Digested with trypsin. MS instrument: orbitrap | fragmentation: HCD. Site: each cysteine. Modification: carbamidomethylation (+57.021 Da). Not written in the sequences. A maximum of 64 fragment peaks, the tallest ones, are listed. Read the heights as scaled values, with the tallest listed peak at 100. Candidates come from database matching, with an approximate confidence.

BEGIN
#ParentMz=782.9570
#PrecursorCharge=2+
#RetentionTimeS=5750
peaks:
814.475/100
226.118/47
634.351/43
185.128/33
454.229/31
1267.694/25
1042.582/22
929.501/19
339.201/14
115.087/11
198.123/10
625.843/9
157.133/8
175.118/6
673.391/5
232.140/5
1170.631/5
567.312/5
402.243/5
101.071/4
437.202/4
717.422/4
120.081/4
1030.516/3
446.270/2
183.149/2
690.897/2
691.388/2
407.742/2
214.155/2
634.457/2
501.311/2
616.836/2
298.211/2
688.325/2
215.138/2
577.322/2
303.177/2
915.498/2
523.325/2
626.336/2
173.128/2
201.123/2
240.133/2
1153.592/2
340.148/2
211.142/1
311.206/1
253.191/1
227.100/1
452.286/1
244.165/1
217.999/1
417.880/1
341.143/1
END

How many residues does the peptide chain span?
A total of 15 residues.

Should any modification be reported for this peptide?
No modifications to list.

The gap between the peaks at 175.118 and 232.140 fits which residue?
That is a gap of 57.022, so it matches glycine (G) (residue mass 57.021).

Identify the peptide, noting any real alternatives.
LALPQLDPGTLTLGR (confidence 0.99)

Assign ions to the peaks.
y1 175.118, y2 232.140, y4 446.270, y7 717.422, y8 814.475, y8^2 407.742, y9 929.501, y10 1042.582, y12 1267.694, y12^2 634.351, y13^2 690.897, b2 185.128, b3 298.211, b5 523.325, y12-NH3^2 625.843, a2 157.133, LP-CO internal 183.149, PQ-CO internal 198.123, LP internal 211.142, TL internal 215.138, PQ internal 226.118, LPQ internal 339.201, LPQL internal 452.286, PQLD internal 454.229, imm Q 101.071

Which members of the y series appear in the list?
y1, y2, y4, y7, y8, y9, y10, y12 and y13.

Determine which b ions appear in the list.
b2, b3 and b5.